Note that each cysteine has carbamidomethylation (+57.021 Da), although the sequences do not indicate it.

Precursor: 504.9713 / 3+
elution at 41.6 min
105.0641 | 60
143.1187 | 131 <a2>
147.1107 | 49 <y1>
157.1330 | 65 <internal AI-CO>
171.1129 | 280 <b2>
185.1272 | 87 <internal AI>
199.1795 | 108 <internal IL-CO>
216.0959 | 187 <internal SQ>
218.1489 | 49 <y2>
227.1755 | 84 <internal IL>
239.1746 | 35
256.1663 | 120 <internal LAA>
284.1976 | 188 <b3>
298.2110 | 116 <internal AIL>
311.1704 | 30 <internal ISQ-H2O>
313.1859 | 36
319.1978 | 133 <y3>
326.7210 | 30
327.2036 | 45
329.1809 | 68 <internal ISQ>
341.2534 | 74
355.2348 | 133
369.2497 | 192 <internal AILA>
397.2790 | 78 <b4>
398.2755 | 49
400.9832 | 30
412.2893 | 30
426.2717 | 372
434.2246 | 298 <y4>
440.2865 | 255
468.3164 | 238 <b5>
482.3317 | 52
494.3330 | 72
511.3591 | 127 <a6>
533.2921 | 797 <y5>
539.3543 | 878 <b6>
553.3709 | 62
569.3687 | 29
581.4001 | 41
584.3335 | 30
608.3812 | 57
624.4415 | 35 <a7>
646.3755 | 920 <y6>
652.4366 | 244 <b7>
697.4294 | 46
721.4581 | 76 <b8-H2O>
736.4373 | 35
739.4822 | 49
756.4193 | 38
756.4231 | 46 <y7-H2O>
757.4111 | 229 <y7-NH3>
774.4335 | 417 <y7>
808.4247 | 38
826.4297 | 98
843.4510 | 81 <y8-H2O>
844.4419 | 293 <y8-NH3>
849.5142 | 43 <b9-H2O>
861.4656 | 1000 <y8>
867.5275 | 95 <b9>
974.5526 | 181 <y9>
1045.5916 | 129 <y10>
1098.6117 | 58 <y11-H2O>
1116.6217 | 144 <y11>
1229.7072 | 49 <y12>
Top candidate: VAILAAISQLVDTAK, probability 0.99
Monoisotopic mass: 1511.8923 Da
Error: -0.1 ppm
Bonds covered: 13 of 14
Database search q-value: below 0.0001
Observed mass: 1511.892 Da
Order not shown by the fragments: V1-A2

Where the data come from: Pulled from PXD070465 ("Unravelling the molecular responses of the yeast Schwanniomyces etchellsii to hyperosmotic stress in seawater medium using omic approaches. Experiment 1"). Protein cleavage by trypsin. Instrument used: TripleTOF 6600+.